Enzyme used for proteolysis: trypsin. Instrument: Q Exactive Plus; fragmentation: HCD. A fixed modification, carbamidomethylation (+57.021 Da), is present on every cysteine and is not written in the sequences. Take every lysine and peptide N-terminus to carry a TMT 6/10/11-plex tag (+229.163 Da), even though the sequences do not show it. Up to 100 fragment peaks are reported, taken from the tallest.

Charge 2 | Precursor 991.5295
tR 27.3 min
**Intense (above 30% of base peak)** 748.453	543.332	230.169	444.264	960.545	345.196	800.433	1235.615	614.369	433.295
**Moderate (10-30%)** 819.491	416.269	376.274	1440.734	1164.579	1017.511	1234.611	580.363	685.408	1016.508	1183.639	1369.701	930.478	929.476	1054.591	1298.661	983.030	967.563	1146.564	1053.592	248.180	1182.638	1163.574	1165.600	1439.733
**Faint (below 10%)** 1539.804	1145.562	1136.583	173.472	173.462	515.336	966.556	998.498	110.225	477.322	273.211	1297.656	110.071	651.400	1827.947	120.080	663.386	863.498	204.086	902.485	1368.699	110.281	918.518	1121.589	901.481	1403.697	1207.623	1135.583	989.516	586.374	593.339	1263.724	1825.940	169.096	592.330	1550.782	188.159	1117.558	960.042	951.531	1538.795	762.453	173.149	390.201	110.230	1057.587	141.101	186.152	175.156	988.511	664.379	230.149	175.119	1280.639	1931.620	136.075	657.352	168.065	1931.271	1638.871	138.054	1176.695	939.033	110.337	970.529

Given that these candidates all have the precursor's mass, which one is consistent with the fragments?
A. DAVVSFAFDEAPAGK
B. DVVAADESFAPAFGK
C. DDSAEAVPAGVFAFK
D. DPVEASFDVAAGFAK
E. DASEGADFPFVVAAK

B. Matched b and y ion counts: 5 for A, 23 for B, 2 for C, 3 for D and 2 for E.

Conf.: 99%
Fragment ions: F immonium at 120.080; internal-AP-28 at 141.101; internal-AP at 169.096; whole tag at 230.169; b1 at 345.196; y1 at 376.274; a2 at 416.269; y2 at 433.295; b2 at 444.264; a3 at 515.336; b3 at 543.332; y3 at 580.363; a4 at 586.374; b4 at 614.369; y4 at 651.400; b5 at 685.408; y5 at 748.453; b6 at 800.433; y6 at 819.491; a7 at 901.481; a7 M+1 at 902.485; b7 at 929.476; b7 M+1 at 930.478; y7 at 966.556; a8 at 988.511; b8-18 at 998.498; b8 at 1016.508; b8 M+1 at 1017.511; y8 at 1053.592; a9 at 1135.583; b9-18 at 1145.562; b9 at 1163.574; y9-17 at 1165.600; y9 at 1182.638; b10 at 1234.611; y10-17 at 1280.639; y10 at 1297.656; y11 at 1368.699; y12 at 1439.733; y13 at 1538.795